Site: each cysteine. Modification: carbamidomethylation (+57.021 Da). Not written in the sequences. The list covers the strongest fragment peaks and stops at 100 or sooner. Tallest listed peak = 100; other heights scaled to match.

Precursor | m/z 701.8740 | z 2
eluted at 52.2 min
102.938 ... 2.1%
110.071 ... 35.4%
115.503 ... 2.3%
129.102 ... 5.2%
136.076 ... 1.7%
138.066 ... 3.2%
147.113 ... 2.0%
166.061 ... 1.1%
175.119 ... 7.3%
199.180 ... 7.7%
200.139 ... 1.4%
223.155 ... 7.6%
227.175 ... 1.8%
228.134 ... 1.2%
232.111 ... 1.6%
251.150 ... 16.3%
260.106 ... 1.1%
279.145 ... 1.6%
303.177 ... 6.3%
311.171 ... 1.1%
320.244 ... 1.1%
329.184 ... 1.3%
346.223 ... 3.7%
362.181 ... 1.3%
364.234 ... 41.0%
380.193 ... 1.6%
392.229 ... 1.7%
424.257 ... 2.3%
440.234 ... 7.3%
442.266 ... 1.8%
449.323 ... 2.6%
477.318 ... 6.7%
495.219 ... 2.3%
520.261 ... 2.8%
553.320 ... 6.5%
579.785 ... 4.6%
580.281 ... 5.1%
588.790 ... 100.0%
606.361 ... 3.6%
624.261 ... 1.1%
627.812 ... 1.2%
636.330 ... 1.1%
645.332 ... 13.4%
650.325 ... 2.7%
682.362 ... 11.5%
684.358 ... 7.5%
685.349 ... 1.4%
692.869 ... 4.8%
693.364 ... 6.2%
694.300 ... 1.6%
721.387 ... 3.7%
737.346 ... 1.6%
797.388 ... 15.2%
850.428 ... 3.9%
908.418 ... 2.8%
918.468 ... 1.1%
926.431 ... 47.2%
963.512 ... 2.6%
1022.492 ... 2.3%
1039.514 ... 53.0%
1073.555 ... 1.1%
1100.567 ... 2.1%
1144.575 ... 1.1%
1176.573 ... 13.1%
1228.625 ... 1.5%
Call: LLHLEDELHQR (prob. 0.99)
Monoisotopic mass: 1401.7365 Da
Precursor error: -2.1 ppm
Share of listed intensity explained: 89%
Cleavages seen: 10 of 10
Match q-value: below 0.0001
Precursor neutral mass: 1401.733 Da
Order not shown by the fragments: none
Matched peaks: {"175.119": "y1", "303.177": "y2", "440.234": "y3", "553.320": "y4", "682.362": "y5", "797.388": "y6", "926.431": "y7", "1039.514": "y8", "520.261": "y8++", "1176.573": "y9", "588.790": "y9++", "645.332": "y10++", "227.175": "b2", "364.234": "b3", "477.318": "b4", "606.361": "b5", "721.387": "b6", "850.428": "b7", "963.512": "b8", "1100.567": "b9", "1228.625": "b10", "908.418": "y7-H2O", "1022.492": "y8-NH3", "579.785": "y9-H2O++", "580.281": "y9-NH3++", "636.330": "y10-H2O++", "346.223": "b3-H2O", "199.180": "a2", "449.323": "a4", "692.869": "prec-H2O++", "693.364": "prec-NH3++", "223.155": "int LH-CO", "251.150": "int LH", "362.181": "int HLE-H2O", "380.193": "int HLE", "495.219": "int HLED", "110.071": "imm(H)"}

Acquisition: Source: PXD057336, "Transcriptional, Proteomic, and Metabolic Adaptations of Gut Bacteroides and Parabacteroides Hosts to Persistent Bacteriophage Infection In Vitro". The protease used was trypsin. Fragment spectra were generated by HCD and measured on Orbitrap Exploris 480.